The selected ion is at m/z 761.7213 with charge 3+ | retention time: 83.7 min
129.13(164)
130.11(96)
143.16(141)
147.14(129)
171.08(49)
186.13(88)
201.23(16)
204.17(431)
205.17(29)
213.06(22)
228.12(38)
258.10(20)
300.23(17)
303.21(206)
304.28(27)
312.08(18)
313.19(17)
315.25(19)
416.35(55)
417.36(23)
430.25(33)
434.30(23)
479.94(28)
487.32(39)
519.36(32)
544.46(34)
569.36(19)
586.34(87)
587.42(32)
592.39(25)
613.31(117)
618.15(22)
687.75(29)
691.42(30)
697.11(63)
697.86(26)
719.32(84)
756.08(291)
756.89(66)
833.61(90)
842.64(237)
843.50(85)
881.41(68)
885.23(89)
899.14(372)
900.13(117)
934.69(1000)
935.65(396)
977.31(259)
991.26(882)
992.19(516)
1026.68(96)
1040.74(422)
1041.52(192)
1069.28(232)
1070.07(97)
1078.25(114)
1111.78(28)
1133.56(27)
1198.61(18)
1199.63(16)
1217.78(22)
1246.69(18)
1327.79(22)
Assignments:
129.13: y1-H2O+
147.14: y1+
186.13: y2-H2O+
204.17: y2+
303.21: y3+
416.35: y4+
487.32: y5+
519.36: b8++
586.34: b5-NH3+
587.42: b5-NH3+ isotope
613.31: y16+++
697.11: b11++
756.08: precursor-H2O+++
833.61: b14-H2O++
842.64: b14++
881.41: b7+
899.14: b15++
934.69: b16++
991.26: b17++
1040.74: b18++
1069.28: b19++
1246.69: y12+
Assignment: EMADRYDRLLETCSIALVGK, probability 99%
Modifications: none
Elemental formula: C97H163N27O32S2
Calculated mass: 2282.1399 Da
Precursor mass error: +1.0 ppm
Bond coverage: 10 of 19
Taxon: Homo sapiens
Measured neutral mass: 2282.142 Da

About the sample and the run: The sample under study is from Homo sapiens. Sample details: strain: HEK293T; material: cells; extract: GFP-Trap immunoprecipitate, on-bead tryptic digest. Cleavage enzyme: trypsin. Note that the data were acquired on Orbitrap Fusion with HCD fragmentation. Fragment tolerance: 0.5 m/z.